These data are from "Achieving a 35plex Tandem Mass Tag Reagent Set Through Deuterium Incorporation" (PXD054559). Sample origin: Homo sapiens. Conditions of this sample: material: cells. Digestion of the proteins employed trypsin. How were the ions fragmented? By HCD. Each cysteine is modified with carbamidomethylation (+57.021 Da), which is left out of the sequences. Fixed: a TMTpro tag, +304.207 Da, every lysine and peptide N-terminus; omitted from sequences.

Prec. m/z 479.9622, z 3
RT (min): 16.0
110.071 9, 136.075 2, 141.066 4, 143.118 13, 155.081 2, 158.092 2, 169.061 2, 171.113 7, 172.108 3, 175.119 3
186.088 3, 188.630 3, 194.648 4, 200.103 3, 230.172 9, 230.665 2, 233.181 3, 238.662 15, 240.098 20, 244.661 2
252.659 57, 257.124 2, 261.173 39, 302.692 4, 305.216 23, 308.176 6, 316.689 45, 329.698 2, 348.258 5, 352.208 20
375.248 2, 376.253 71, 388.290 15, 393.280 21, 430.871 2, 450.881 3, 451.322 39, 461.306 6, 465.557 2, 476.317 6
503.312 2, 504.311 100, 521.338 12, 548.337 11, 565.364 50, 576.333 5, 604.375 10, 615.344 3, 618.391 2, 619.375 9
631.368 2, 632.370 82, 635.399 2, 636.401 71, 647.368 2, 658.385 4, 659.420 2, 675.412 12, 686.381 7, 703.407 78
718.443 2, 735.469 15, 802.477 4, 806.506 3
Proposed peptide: AQQAVANK (0.99)
Modified residues: only the fixed ones; Calculated monoisotopic mass: 1436.8597 Da; Precursor mass error: +3.6 ppm; Share of listed intensity explained: 66%; Bonds covered: 7 of 7; Source protein: Double-stranded RNA-binding protein Staufen homolog 2 (STAU2, Q9NUL3); Residues: 61-68; Species: Homo sapiens; Order not shown by the fragments: none
Fragment annotation:
  504.311 b2
  632.370 b3
  703.407 b4
  376.253 b1
  636.401 y3
  565.364 y2
  451.322 y1
  305.216 whole tag
  735.469 y4
  143.118 int(AV-CO)
  675.412 a4
  548.337 y2-NH3
  604.375 a3
  619.375 y3-NH3
  686.381 b4-NH3
  171.113 int(AV)
  476.317 a2
  348.258 a1
  802.477 b5
  615.344 b3-NH3
  806.506 y5
  186.088 int(AN)
  172.108 int(QA-CO)
  200.103 int(QA)
  158.092 int(AN-CO)
  618.391 y3-H2O
  257.124 int(QQ)
  718.443 y4-NH3